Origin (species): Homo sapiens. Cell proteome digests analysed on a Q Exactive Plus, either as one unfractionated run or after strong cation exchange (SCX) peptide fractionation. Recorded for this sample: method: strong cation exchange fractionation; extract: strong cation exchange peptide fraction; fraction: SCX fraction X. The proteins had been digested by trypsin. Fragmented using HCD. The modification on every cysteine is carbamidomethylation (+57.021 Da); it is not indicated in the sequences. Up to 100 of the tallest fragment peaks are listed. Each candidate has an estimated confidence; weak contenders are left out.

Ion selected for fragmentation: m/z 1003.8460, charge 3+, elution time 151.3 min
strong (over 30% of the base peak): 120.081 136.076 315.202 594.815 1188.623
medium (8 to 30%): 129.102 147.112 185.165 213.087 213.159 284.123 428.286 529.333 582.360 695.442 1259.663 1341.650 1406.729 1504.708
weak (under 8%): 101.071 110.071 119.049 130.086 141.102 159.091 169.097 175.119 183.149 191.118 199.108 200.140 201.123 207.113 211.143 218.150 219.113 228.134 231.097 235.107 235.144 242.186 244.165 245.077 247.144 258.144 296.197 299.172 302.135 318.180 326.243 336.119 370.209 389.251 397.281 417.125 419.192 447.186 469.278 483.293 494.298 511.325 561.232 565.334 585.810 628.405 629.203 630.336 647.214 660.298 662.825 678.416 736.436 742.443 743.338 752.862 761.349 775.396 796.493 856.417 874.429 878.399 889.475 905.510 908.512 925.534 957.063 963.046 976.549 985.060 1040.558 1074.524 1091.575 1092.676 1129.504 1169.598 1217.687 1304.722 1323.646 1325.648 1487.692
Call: LVIANALTEDEGDYVFAPDAYNVTLPAK (prob. 99%)
Modified residues: none
Calculated mass: 3008.5019 Da
Precursor error: +4.7 ppm
Explained intensity: 84%
Cleavages seen: 25 of 27
Taxon: Homo sapiens
Order taken from the database: L1-V2, G12-D13
Matched peaks: Y immonium 136.076; y11 1188.623; y3 315.202; F immonium 120.081; y11 2+ 594.815; b13 1341.650; y13 1406.729; b2 213.159; y12 1259.663; b6 582.360; y1 147.112; y1-H2O 129.102; y4 428.286; int(APD) 284.123; y5 529.333; b14 1504.708; a2 185.165; int(PD) 213.087; b7 695.442; y9 976.549; int(AY) 235.107; b6-NH3 565.334; y12 2+ 630.336; y7 742.443; b3 326.243; y10 1091.575; b7-NH3 678.416; int(IAN) 299.172; int(PDAYNV) 660.298; y8 905.510; int(AP) 169.097; y6 628.405; b5 511.325; int(PDAYN) 561.232; int(AY-CO) 207.113; int(FA-CO) 191.118; int(IANA) 370.209; b10 1040.558; int(AP-CO) 141.102; int(VF) 247.144; y2-H2O 200.140; b4 397.281; b8 796.493; y1-NH3 130.086; y2 218.150; y2-NH3 201.123; y11-H2O 2+ 585.810; int(LP-CO) 183.149; int(PDAY) 447.186; int(ED) 245.077; int(TE) 231.097; b9 925.534; b13-H2O 1323.646; b14-NH3 1487.692; b9-NH3 908.512; int(LP) 211.143; b11 1169.598; b5-NH3 494.298; int(DEGD) 417.125; int(FA) 219.113; int(GDY) 336.119; int(VFA) 318.180